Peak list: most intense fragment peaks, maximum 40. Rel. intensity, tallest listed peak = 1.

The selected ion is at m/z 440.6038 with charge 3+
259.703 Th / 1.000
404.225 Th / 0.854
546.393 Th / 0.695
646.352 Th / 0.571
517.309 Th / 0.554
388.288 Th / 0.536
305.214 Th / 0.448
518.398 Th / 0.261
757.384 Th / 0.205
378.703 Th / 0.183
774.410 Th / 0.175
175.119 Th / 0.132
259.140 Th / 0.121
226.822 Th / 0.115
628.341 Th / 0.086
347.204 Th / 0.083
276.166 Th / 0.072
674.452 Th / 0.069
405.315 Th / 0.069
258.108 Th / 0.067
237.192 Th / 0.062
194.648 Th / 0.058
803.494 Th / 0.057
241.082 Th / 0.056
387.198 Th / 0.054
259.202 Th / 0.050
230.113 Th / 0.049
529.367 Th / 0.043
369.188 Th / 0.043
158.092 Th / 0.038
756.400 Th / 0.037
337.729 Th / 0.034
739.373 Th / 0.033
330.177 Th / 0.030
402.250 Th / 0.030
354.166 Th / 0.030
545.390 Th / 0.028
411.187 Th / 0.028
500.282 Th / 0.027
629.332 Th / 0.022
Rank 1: K[TMTpro]LQELGATR (strong) / [TMTpro]-KLQELGATR (very weak)
Modifications: a TMTpro tag on K1
Monoisotopic mass: 1318.7893 Da
Matched intensity: 71%
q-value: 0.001
Precursor neutral mass: 1318.790 Da
Order not shown by the fragments: K1-L2
Peak identities, taking the likeliest candidate: 158.092: y1-NH3 | 175.119: y1 | 230.113: internal GAT | 258.108: internal QE | 259.140: y2-NH3 | 276.166: y2 | 305.214: tag ion | 330.177: y3-NH3 | 337.729: b3++ | 347.204: y3 | 378.703: y7-H2O++ | 387.198: y4-NH3 | 402.250: b4++ | 404.225: y4 | 405.315: a1 | 500.282: y5-NH3 | 517.309: y5 | 518.398: a2 | 529.367: b2-NH3 | 546.393: b2 | 628.341: y6-H2O | 646.352: y6 | 674.452: b3 | 756.400: y7-H2O | 757.384: y7-NH3 | 774.410: y7 | 803.494: b4

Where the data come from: Enzyme used for proteolysis: trypsin. Instrument = Orbitrap Fusion Lumos.